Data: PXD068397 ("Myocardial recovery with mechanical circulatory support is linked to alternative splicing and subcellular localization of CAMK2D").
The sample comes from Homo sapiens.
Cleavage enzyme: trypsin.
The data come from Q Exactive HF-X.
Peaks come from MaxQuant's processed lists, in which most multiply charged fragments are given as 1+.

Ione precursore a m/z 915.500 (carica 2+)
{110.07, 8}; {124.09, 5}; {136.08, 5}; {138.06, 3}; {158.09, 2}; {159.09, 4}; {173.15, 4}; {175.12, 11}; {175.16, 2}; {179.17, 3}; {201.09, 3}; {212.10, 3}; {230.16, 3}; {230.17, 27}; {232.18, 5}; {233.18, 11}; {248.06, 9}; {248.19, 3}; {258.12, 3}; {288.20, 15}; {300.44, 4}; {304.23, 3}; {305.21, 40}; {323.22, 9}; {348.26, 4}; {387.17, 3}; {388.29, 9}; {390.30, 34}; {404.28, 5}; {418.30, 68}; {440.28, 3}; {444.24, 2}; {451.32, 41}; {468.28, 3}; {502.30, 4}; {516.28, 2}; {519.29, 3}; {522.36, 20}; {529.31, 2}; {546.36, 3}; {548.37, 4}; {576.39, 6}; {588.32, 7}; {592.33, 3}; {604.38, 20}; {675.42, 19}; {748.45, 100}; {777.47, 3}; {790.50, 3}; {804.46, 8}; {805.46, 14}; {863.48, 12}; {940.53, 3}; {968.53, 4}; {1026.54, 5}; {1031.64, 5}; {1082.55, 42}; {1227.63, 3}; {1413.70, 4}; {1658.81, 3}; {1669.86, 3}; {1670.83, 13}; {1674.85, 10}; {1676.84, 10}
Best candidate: [TMTpro]-IWAEYDPEAK[TMTpro]
Certainty: very high
Mods: a TMTpro tag on the N-terminus and a TMTpro tag on K10
Molecular formula: C73[13C]14H130N14[15N]4O24
Intensity explained: 62%
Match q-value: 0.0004
Neutral mass: 1828.985 Da
Peak identities:
{110.07, 8} [n/a]; {124.09, 5} [n/a]; {136.08, 5} [imm. Y]; {138.06, 3} [n/a]; {158.09, 2} [n/a]; {159.09, 4} [imm. W]; {173.15, 4} [n/a]; {175.12, 11} [n/a]; {175.16, 2} [n/a]; {179.17, 3} [n/a]; {201.09, 3} [int(AE)]; {212.10, 3} [n/a]; {230.16, 3} [n/a]; {230.17, 27} [n/a]; {232.18, 5} [n/a]; {233.18, 11} [n/a]; {248.06, 9} [n/a]; {248.19, 3} [n/a]; {258.12, 3} [int(WA)]; {288.20, 15} [n/a]; {300.44, 4} [n/a]; {304.23, 3} [n/a]; {305.21, 40} [intact tag]; {323.22, 9} [n/a]; {348.26, 4} [n/a]; {387.17, 3} [int(WAE)]; {388.29, 9} [n/a]; {390.30, 34} [a1]; {404.28, 5} [n/a]; {418.30, 68} [b1]; {440.28, 3} [n/a]; {444.24, 2} [n/a]; {451.32, 41} [y1]; {468.28, 3} [n/a]; {502.30, 4} [n/a]; {516.28, 2} [n/a]; {519.29, 3} [n/a]; {522.36, 20} [y2]; {529.31, 2} [n/a]; {546.36, 3} [n/a]; {548.37, 4} [n/a]; {576.39, 6} [a2]; {588.32, 7} [n/a]; {592.33, 3} [n/a]; {604.38, 20} [b2]; {675.42, 19} [b3]; {748.45, 100} [y4]; {777.47, 3} [n/a]; {790.50, 3} [n/a]; {804.46, 8} [b4]; {805.46, 14} [n/a]; {863.48, 12} [y5]; {940.53, 3} [n/a]; {968.53, 4} [n/a]; {1026.54, 5} [y6]; {1031.64, 5} [n/a]; {1082.55, 42} [b6]; {1227.63, 3} [n/a]; {1413.70, 4} [n/a]; {1658.81, 3} [n/a]; {1669.86, 3} [n/a]; {1670.83, 13} [n/a]; {1674.85, 10} [n/a]; {1676.84, 10} [n/a]